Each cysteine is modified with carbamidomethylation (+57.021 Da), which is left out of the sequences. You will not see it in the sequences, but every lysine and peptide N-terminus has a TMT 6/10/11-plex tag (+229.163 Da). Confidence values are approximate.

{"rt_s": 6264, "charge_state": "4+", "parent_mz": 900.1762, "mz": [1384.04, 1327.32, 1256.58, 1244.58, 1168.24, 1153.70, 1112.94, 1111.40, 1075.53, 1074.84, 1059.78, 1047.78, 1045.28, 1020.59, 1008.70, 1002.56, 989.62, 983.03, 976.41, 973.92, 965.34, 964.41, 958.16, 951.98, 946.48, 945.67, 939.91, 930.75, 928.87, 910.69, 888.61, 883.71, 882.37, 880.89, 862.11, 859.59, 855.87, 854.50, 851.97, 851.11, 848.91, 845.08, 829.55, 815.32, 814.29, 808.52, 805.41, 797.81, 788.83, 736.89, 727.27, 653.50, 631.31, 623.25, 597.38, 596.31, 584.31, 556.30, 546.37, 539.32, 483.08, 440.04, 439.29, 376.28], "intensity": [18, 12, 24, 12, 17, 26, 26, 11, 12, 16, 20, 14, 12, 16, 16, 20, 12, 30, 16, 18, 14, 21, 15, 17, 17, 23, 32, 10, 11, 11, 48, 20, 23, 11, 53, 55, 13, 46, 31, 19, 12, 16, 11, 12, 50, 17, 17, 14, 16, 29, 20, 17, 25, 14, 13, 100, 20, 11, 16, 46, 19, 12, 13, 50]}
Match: GSPLS[Phospho]PQSSIDSELSTSELEDDSISMGYK (tentative); alternatively GS[Phospho]PLSPQSSIDSELSTSELEDDSISMGYK (doubtful); alternatively GSPLSPQS[Phospho]SIDSELSTSELEDDSISMGYK (doubtful); alternatively GSPLSPQSS[Phospho]IDSELSTSELEDDSISMGYK (doubtful)
Localization is not certain.
From protein: SLAIN motif-containing protein 1 (SLAIN1, Q8ND83) | Position in protein: 239-267 | Measured neutral mass: 3596.676 Da
Peak annotations for the first candidate: 596.31 y3 | 376.28 y1 | 814.29 y5 | 539.32 y2 | 854.50 b14^2 | 851.97 y13^2 | 983.03 b17-18^2 | 1112.94 b19^2 | 584.31 b4 | 1002.56 y16^2 | 727.27 y4 | 1168.24 y19^2 | 805.41 b14-98^2 | 808.52 y12^2 | 976.41 b7 | 597.38 y3 M+1 | 848.91 b15-98^2 | 1244.58 y9 | 815.32 y5 M+1

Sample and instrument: Biological source: Homo sapiens. The proteins underwent trypsin digestion. Fragmentation by CID; spectra measured on Orbitrap Fusion Lumos. MS2 resolution: low (0.5 m/z tolerance).